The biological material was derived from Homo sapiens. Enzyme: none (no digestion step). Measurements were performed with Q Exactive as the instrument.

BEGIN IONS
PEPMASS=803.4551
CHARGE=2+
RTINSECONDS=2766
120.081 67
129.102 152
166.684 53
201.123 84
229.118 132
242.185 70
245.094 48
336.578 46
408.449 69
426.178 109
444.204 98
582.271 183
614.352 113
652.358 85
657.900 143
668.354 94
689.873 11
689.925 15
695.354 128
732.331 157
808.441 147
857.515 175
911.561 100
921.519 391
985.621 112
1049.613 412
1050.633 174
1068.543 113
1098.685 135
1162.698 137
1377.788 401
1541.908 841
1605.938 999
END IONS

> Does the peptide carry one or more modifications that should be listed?
Yes (oxidation on M12).

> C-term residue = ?
It is tyrosine (Y).

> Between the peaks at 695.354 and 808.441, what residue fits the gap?
gap=113.087; residue=leucine or isoleucine (L/I); residue mass=113.084

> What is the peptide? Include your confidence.
VESQLKILIRPM[+15.9949]Y, 99%

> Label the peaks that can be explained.
426.178 (y3 +PM[+15.9949]Y), 582.271 (y4 +R), 695.354 (y5 +I), 808.441 (y6 +L), 921.519 (y7 +I), 1049.613 (y8 +K), 1162.698 (y9 +L), 1377.788 (y11 +SQ), 229.118 (b2 +VE), 444.204 (b4 +SQ), 911.561 (b8), 985.621 (y8-64), 668.354 (b6-17), 201.123 (a2), 242.185 (internal-LK), 245.094 (internal-PM[+15.9949])

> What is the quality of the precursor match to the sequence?
Theoretical m/z 803.4553; mass error -0.2 ppm.

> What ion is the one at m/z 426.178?
It is y3 at m/z 426.178: the last 3 residues (PMY), charge 1+.